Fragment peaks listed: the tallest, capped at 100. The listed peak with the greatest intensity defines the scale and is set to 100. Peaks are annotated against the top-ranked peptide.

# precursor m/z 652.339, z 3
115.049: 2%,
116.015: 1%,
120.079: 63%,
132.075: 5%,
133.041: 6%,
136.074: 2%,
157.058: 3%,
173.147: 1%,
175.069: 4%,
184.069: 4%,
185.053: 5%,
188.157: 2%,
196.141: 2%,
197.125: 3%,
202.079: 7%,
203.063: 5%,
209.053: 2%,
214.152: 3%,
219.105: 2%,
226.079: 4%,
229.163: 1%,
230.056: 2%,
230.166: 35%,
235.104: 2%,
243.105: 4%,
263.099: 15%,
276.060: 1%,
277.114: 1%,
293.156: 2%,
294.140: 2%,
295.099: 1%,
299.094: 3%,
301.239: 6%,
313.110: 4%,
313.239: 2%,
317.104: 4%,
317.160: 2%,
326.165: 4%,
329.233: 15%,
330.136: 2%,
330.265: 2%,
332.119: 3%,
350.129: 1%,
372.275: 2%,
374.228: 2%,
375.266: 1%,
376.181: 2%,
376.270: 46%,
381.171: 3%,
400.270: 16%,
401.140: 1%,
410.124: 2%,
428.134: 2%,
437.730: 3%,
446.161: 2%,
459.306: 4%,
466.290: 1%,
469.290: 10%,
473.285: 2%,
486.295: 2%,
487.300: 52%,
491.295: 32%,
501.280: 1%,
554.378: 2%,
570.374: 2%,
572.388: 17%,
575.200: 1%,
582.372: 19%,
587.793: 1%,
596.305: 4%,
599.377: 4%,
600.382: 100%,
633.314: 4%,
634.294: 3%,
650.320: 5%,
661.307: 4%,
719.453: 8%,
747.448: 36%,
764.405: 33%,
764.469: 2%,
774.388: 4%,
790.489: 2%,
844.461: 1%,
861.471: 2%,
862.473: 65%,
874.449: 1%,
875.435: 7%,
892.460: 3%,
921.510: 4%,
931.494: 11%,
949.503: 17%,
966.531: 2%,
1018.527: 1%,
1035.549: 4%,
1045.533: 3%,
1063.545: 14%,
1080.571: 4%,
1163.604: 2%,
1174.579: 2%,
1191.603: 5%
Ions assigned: 376.270 y1 +K(+229.16); 491.295 y2 +D; 326.165 y3(2+) +C(+57.02); 764.405 y4 +I; 892.460 y5 +Q; 329.233 b1 +(+229.16)-V; 400.270 b2 +A; 487.300 b3 +S; 600.382 b4 +L; 747.448 b5 +F; 862.473 b6 +D; 949.503 b7 +S; 1063.545 b8 +N; 1191.603 b9 +Q; 473.285 y2-18; 633.314 y3-18; 634.294 y3-17; 317.160 y3-18(2+); 874.449 y5-18; 875.435 y5-17; 437.730 y5-18(2+); 469.290 b3-18; 582.372 b4-18; 844.461 b6-18; 931.494 b7-18; 1045.533 b8-18; 1174.579 b9-17; 301.239 a1; 372.275 a2; 459.306 a3; 572.388 a4; 719.453 a5; 921.510 a7; 1035.549 a8; 1163.604 a9; 175.069 internal DS-28; 184.069 internal SN-18; 185.053 internal DS-18; 202.079 internal SN; 203.063 internal DS; 235.104 internal FD-28; 243.105 internal NQ; 263.099 internal FD; 276.060 internal C(+57.02)D; 299.094 internal DSN-18; 317.104 internal DSN; 330.136 internal SNQ; 332.119 internal FDS-18; 350.129 internal FDS; 376.181 internal LFD; 120.079 Imm-F; 133.041 Imm-C(cam); 230.166 intact tag
Candidate sequences:
  (+229.16)-VASLFDSNQIC(+57.02)DK(+229.16) [99%]
PTMs: a TMT 6/10/11-plex tag on the N-terminus, carbamidomethylation on C11 and a TMT 6/10/11-plex tag on K13 | Calculated monoisotopic mass: 1954.0236 Da | Matched intensity: 87% | Cleavages seen: 12 of 12 | Order taken from the database: none

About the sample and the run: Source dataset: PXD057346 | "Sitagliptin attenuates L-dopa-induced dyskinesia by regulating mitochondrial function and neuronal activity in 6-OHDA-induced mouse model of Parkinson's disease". This one is from Mus musculus. Experimental condition: run type: fraction series; material: striatum; mixed conditions: vehicle + L-dopa and sitagliptin + L-dopa; fraction: fraction 07. Cleaved with trypsin. The measurements used Orbitrap Exploris 240 as the mass spectrometer and HCD for fragmentation.